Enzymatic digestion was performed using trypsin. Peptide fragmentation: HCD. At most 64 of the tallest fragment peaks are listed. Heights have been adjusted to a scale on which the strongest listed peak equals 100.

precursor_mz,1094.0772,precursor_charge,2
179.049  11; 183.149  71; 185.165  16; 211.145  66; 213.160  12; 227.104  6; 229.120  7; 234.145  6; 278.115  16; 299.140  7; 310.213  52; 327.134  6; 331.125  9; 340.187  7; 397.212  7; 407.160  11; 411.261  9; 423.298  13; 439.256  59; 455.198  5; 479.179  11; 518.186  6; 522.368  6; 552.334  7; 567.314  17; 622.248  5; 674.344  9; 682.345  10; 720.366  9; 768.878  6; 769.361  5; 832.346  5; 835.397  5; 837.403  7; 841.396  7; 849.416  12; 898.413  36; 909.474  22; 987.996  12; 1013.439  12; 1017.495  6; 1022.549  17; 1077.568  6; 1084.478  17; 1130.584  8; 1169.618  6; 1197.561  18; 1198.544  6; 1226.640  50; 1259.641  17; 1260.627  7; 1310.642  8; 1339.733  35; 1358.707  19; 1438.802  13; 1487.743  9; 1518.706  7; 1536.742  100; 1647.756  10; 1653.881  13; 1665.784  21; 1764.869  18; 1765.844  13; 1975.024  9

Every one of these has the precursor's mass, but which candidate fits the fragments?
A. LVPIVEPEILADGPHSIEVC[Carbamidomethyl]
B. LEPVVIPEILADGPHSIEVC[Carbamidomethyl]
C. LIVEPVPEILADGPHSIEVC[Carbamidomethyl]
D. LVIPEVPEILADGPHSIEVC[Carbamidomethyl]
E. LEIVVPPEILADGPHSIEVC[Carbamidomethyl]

LVPIVEPEILADGPHSIEVC[Carbamidomethyl], choice A. A count of matched b and y ions gives 18 for A, 13 for B, 12 for C, 16 for D and 11 for E.

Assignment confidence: secure, 99%
Assigned peaks:
1536.74,y14
439.26,int. PIVE
310.21,b3
898.41,y8
1665.78,y15
1764.87,y16
1197.56,y11
1084.48,y10
185.17,a2
278.12,y2
423.30,b4
1013.44,y9
213.16,b2
988.00,y18^2
179.05,y1
407.16,y3
1647.76,y15-H2O
1310.64,y12
340.19,int. PEI
841.40,y7
522.37,b5
768.88,y14^2